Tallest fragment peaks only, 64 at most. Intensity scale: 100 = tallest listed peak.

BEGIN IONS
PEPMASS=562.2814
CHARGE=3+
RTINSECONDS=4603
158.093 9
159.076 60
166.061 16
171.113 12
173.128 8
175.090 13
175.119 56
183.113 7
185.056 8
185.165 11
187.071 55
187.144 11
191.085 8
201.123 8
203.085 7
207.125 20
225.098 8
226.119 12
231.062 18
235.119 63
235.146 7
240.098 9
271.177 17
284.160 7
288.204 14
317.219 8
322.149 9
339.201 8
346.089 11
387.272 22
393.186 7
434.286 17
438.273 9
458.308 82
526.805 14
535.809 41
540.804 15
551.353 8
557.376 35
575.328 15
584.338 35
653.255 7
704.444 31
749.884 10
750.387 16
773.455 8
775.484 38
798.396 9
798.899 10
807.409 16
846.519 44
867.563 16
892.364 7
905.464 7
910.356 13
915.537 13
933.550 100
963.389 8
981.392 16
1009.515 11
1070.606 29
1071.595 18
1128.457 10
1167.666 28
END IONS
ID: ADDDTPHSAAFVAVLR
Confidence in the match: 99%
Modified residues: none
Chemical formula: C73H113N21O25
Calculated monoisotopic mass: 1683.8216 Da
Error: +0.4 ppm
Matched intensity: 77%
Bonds covered: 12 of 15
Source protein: Thiamine monophosphate synthase (thiE, Q1LS24)
Taxon: Cupriavidus metallidurans
Order not fixed by the main ion series: A1-D2, D3-T5
Assignments: 175.119: y1; 288.204: y2; 387.272: y3; 458.308: y4; 557.376: y5; 704.444: y6; 775.484: y7; 846.519: y8; 933.550: y9; 1070.606: y10; 535.809: y10 2+; 1167.666: y11; 584.338: y11 2+; 749.884: y14 2+; 187.071: b2; 910.356: b9; 981.392: b10; 1128.457: b11; 158.093: y1-NH3; 271.177: y2-NH3; 915.537: y9-H2O; 526.805: y10-H2O 2+; 575.328: y11-H2O 2+; 798.396: y15-H2O 2+; 963.389: b10-H2O; 159.076: a2; 171.113: int. VA; 207.125: int. PH-CO; 225.098: int. HS; 231.062: int. DD; 235.119: int. PH; 322.149: int. PHS; 346.089: int. DDD; 393.186: int. PHSA; 750.387: y14 2+ 13C; 798.899: y15-H2O 2+ 13C

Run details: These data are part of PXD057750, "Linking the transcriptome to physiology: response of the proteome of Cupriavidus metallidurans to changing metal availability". Organism of origin: Cupriavidus metallidurans CH34. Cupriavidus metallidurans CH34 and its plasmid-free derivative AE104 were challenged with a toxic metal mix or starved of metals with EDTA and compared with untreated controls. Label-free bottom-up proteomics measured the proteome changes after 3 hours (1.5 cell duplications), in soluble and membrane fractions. Sample details: medium: Tris-buffered mineral salt medium with sodium gluconate. The sample was digested using trypsin. MS instrument: Orbitrap Exploris 480 | fragmentation: HCD.